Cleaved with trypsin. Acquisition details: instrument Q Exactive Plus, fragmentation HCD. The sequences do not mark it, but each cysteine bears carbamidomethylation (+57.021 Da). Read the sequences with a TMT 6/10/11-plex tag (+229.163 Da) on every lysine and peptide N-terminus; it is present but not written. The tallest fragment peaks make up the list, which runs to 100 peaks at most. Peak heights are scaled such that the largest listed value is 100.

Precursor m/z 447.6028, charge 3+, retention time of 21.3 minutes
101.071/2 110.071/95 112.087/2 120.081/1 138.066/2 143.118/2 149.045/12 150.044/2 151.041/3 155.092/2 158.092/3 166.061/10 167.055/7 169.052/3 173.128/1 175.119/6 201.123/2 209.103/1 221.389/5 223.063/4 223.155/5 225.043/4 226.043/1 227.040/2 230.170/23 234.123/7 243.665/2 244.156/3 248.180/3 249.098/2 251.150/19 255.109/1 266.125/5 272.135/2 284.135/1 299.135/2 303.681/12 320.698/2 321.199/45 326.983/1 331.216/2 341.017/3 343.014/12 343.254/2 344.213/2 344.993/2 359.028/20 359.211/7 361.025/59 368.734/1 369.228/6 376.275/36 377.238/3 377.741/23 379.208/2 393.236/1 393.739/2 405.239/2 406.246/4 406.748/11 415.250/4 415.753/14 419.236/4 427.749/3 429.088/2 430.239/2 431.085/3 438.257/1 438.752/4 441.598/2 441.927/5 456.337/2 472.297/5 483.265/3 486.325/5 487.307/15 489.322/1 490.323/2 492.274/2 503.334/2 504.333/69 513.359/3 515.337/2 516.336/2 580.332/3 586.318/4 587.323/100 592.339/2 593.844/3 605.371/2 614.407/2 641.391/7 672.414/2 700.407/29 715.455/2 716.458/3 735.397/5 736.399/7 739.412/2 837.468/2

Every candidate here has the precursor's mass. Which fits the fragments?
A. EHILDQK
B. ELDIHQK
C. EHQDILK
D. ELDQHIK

Best fit: B
Matching the b and y ions to the spectrum gives 6 for A, 12 for B, 3 for C and 6 for D.

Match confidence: 99%
Peak identities:
| m/z | ion |
|---|---|
| 101.071 | Imm-Q |
| 110.071 | Imm-H |
| 223.155 | internal IH-CO |
| 230.170 | tag ion |
| 244.156 | y2-NH3²⁺ |
| 251.150 | internal IH |
| 266.125 | internal HQ |
| 321.199 | y3²⁺ |
| 331.216 | a1 |
| 359.211 | b1 |
| 369.228 | y4-NH3²⁺ |
| 376.275 | y1 |
| 377.741 | y4²⁺ |
| 379.208 | internal IHQ |
| 419.236 | b5²⁺ |
| 441.598 | p-H2O³⁺ |
| 441.927 | p-NH3³⁺ |
| 472.297 | b2 |
| 483.265 | b6²⁺ |
| 486.325 | y2-H2O |
| 487.307 | y2-NH3 |
| 504.333 | y2 |
| 587.323 | b3 |
| 641.391 | y3 |
| 672.414 | a4 |
| 700.407 | b4 |
| 837.468 | b5 |